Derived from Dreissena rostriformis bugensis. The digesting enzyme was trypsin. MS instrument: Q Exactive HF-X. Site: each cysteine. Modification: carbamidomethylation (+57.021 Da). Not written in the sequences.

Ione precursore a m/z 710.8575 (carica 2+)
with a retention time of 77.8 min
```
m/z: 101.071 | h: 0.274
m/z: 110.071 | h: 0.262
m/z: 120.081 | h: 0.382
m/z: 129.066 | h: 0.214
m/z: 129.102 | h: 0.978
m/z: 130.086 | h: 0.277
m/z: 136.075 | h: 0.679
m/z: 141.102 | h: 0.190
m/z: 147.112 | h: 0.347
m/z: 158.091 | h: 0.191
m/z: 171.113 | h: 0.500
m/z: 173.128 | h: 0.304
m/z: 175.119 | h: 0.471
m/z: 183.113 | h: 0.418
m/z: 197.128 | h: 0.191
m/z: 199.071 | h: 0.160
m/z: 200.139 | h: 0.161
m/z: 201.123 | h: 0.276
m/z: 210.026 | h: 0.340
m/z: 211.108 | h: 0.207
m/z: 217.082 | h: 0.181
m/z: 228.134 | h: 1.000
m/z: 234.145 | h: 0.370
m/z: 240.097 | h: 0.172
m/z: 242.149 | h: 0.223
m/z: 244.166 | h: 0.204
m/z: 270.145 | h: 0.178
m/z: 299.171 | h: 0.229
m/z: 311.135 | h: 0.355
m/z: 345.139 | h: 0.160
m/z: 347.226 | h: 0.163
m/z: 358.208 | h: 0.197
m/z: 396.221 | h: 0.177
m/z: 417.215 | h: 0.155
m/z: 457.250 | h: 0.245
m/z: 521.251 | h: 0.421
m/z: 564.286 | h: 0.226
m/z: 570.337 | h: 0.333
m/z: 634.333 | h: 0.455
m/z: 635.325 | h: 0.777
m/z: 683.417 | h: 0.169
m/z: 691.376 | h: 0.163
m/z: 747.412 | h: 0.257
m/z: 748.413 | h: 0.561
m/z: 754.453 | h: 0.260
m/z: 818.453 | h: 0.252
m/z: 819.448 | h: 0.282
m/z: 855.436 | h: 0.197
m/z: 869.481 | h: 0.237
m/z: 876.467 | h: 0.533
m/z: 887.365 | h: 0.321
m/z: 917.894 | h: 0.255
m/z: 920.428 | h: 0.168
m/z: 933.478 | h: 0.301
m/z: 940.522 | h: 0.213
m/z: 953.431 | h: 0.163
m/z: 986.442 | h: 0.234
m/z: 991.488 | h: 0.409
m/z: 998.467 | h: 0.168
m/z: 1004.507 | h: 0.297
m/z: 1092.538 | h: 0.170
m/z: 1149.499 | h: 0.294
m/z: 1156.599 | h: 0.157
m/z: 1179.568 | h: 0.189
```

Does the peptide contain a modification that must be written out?
Yes. Reportable: oxidation on M11.

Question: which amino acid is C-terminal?
R, that is, arginine.

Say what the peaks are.
175.119 y1 +R | 521.251 y4 +AM(+15.99)Q | 634.333 y5 +L | 747.412 y6 +L | 818.453 y7 +A | 933.478 y8 +D | 1004.507 y9 +A | 201.123 b2 +IS | 158.091 y1-NH3 | 457.250 y4-CH4SO | 570.337 y5-CH4SO | 683.417 y6-CH4SO | 754.453 y7-CH4SO | 869.481 y8-CH4SO | 940.522 y9-CH4SO | 1156.599 y11-CH4SO | 183.113 b2-H2O | 270.145 b3-H2O | 173.128 a2 | 101.071 imm Q

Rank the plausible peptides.
ISSEADALLAM(+15.99)QR 99%

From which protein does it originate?
Pyridoxal kinase (DPMN_013204, A0A9D4S1M7, Dreissena polymorpha), residues 158 to 170.

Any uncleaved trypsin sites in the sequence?
Zero missed sites.

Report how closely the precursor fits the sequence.
Taking 710.8587 as the calculated m/z, the error equals -1.6 ppm.

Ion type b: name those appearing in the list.
b2.